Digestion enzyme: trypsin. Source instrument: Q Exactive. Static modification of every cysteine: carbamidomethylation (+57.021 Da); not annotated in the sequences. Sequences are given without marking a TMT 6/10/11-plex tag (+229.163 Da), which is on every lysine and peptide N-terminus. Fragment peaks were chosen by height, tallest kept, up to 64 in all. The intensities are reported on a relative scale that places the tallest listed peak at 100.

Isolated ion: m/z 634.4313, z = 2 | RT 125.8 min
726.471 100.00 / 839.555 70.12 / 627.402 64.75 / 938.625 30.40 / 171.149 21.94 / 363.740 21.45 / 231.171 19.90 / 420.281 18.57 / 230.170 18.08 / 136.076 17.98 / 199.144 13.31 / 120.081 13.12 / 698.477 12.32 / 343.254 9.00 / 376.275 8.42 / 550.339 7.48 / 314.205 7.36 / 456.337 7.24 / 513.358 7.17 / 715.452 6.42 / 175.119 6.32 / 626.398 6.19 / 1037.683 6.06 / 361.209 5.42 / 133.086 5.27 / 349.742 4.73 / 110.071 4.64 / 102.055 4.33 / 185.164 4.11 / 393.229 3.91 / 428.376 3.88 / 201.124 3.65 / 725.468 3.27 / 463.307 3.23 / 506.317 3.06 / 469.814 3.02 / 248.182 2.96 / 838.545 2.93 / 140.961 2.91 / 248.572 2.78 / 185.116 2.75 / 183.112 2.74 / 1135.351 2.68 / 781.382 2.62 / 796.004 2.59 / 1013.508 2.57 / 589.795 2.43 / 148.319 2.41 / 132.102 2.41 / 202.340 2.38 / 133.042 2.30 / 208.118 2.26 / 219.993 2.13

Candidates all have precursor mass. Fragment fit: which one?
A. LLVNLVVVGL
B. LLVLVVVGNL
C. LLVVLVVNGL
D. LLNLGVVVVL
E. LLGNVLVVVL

Answer: E
Ion types: b and y; matched: 3 for A, 3 for B, 3 for C, 8 for D and 10 for E.

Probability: 99%
Peak identities:
y1	132.102
internal VV-28	171.149
internal VV	199.144
cleaved tag	230.170
y2	231.171
b1	343.254
b2	456.337
b3	513.358
b4	627.402
a5	698.477
b5	726.471
b6	839.555
b7	938.625
b8	1037.683